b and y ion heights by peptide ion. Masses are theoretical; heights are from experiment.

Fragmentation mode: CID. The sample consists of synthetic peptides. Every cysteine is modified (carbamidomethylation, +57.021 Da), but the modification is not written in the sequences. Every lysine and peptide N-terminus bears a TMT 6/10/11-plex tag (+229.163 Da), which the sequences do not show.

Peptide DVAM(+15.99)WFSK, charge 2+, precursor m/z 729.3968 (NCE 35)
[345.1971:999] <b1>
[515.3027:929] <b3>
[376.2757:809] <y1>
[463.3078:789] <y2>
[796.4555:749] <y4>
[610.3762:659] <y3>
[444.2656:619] <b2>
[1014.5280:490] <y6>
[662.3381:480] <b4>
[943.4909:420] <y5>
[848.4174:340] <b5>
[1113.5964:310] <y7>
[1082.5178:300] <b7>
[995.4858:270] <b6>
[557.3018:90] <y7(2+)>
[507.7676:70] <y6(2+)>
[398.7314:40] <y4(2+)>
[472.2491:40] <y5(2+)>

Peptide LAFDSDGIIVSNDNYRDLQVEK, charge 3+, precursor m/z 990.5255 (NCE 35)
[697.3855:999] <y9(2+)>
[1046.5654:939] <y16(2+)>
[878.4457:689] <b6>
[676.3867:629] <b4>
[1147.5950:569] <y18(2+)>
[1314.1611:509] <y21(2+)>
[1063.0236:370] <b17(2+)>
[1297.6504:370] <b21(2+)>
[1278.6426:350] <y20(2+)>
[845.5294:310] <y5>
[1576.8057:270] <b13>
[961.5127:250] <y14(2+)>
[1048.5513:230] <b8>
[1205.1084:190] <y19(2+)>
[376.2757:170] <y1>
[855.4365:170] <y12(2+)>
[1161.6353:150] <b9>
[1183.5950:150] <b19(2+)>
[1260.7037:150] <b10>
[505.3183:140] <y2>
[904.9706:140] <y13(2+)>
[414.2914:130] <b2>
[935.4672:130] <b7>
[960.5563:130] <y6>
[1233.1292:130] <b20(2+)>
[604.3867:120] <y3>
[343.2543:110] <b1>
[561.3598:90] <b3>
[732.4453:70] <y4>
[754.8990:70] <y10(2+)>
[1005.5101:60] <b16(2+)>
[1018.0547:60] <y15(2+)>
[1104.0789:60] <y17(2+)>
[1393.7637:60] <y9>
[640.3640:50] <y8(2+)>
[1709.8656:50] <y12>
[763.4188:40] <b5>
[811.9204:40] <y11(2+)>
[1279.7208:40] <y8>
[1119.5657:30] <b18(2+)>
[1347.7357:30] <b11>
[1808.9340:30] <y13>
[558.8323:20] <y7(2+)>
[1116.6575:20] <y7>
[1461.7787:20] <b12>
[1622.8336:20] <y11>
[1690.8485:20] <b14>
[1922.0181:20] <y14>

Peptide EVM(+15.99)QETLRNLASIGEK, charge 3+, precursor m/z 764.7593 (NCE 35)
[715.9301:999] <y11(2+)>
[562.3398:666] <y3>
[733.3752:666] <b4>
[376.2757:333] <y1>

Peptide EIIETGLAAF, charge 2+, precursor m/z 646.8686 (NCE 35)
[714.4235:999] <b4>
[985.5767:999] <b7>
[1056.6139:999] <b8>
[579.3137:666] <y6>
[585.3809:666] <b3>
[872.4927:666] <b6>
[237.1234:333] <y2>

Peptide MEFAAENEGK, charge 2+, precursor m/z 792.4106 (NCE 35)
[1094.5680:999] <y8>
[676.3827:899] <y4>
[433.2972:859] <y2>
[876.4624:859] <y6>
[490.2533:839] <b2>
[708.3588:829] <b4>
[908.4385:819] <b6>
[1151.5240:809] <b8>
[947.4995:709] <y7>
[637.3217:669] <b3>
[1223.6106:539] <y9>
[779.3959:529] <b5>
[805.4253:430] <y5>
[361.2107:320] <b1>
[1022.4814:260] <b7>
[376.2757:160] <y1>
[562.3398:160] <y3>
[1208.5455:110] <b9>
[474.2534:10] <y7(2+)>